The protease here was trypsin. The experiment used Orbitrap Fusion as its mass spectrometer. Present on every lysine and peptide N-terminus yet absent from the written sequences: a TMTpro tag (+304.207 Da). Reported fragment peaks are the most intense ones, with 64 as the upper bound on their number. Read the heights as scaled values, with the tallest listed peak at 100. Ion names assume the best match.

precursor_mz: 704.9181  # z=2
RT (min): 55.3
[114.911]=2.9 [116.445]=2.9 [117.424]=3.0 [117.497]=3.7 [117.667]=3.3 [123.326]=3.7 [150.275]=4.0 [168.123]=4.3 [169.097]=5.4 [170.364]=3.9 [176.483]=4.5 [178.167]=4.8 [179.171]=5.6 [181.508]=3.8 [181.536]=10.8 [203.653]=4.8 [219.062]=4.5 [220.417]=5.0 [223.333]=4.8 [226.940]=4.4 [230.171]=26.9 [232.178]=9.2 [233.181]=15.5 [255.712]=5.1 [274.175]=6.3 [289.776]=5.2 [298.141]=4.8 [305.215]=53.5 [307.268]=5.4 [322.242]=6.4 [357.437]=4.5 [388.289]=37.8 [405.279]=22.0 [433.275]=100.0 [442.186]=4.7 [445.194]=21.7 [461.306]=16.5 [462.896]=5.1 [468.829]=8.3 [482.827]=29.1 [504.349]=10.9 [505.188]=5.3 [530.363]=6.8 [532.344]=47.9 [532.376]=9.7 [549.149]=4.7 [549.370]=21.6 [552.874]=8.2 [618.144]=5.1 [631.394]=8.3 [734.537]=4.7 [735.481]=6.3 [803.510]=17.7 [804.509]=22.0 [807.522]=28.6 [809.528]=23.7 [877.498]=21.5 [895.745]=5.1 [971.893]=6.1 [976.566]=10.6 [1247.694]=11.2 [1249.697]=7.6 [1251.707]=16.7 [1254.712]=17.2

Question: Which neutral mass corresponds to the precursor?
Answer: Result 1407.822 Da; calc: (m/z − 1.00728) × 2.

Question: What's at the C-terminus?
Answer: Glutamate (E)

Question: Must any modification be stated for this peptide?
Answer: None to report.

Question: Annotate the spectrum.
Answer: 433.275 = b1 | 305.215 = cleaved tag | 532.344 = b2 | 405.279 = a1 | 445.194 = y4 | 877.498 = y5 | 504.349 = a2 | 976.566 = y6 | 631.394 = b6(2+) | 298.141 = int. PAE

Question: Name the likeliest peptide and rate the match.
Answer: QVKPAEE
Estimated probability: 95%